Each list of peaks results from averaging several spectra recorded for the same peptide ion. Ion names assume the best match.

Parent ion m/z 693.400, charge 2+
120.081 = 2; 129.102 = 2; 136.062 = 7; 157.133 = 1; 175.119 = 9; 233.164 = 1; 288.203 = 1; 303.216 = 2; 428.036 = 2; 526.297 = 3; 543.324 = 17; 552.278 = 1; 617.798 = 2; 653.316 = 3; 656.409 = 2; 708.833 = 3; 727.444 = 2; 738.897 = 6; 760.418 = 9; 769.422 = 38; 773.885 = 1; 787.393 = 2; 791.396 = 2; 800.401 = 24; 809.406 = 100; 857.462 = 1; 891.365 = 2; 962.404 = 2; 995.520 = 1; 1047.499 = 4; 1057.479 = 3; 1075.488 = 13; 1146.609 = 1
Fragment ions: 175.119 (y1); 288.203 (y2); 543.324 (y5); 656.409 (y6); 727.444 (y7); 526.297 (y5-17); 157.133 (a2)
Candidate sequences: {"ALQAM(+15.99)KAIPGTIR": "high"}
PTMs: oxidation on M5; Elemental formula: C60H108N18O17S; Calculated mass: 1384.7861 Da; Matched intensity: 13%; Bond coverage: 5 of 12; Protein match: D-3-phosphoglycerate dehydrogenase (serA, P0A9T0); Position in protein: 393-405

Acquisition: The sample was sourced from Escherichia coli. How were the ions fragmented? By HCD.